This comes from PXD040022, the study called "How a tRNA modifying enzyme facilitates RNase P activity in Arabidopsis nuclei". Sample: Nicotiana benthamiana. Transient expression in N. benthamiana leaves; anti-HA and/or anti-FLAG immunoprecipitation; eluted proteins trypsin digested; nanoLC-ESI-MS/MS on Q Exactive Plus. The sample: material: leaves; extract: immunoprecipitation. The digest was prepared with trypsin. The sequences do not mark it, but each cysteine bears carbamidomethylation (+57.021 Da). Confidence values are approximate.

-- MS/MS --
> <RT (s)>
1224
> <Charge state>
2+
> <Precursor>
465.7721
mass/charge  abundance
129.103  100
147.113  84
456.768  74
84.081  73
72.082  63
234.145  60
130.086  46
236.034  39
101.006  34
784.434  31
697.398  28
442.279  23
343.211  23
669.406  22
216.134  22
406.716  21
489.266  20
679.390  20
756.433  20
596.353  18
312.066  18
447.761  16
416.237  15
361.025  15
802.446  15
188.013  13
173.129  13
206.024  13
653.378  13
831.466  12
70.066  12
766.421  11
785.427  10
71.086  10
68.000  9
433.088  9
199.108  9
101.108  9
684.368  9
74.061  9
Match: VSRVPGTSK
Probability: 0.99
Alternatives: n/a
Modified residues: none
Share of listed intensity explained: 75%
Backbone bonds with an ion: 6 of 8
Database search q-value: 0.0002
Precursor neutral mass: 929.530 Da
Stretches of unproven order: S2-R3, P5-G6
Peak labels:
147.113  y1
234.145  y2
489.266  y5
831.466  y8
416.237  y8^2+
343.211  b3
442.279  b4
596.353  b6
697.398  b7
784.434  b8
129.103  y1-18
130.086  y1-17
216.134  y2-18
679.390  b7-18
766.421  b8-18
669.406  a7
756.433  a8
456.768  precursor-18^2+
70.066  P immonium
72.082  V immonium
74.061  T immonium
84.081  K-17 immonium
101.108  K immonium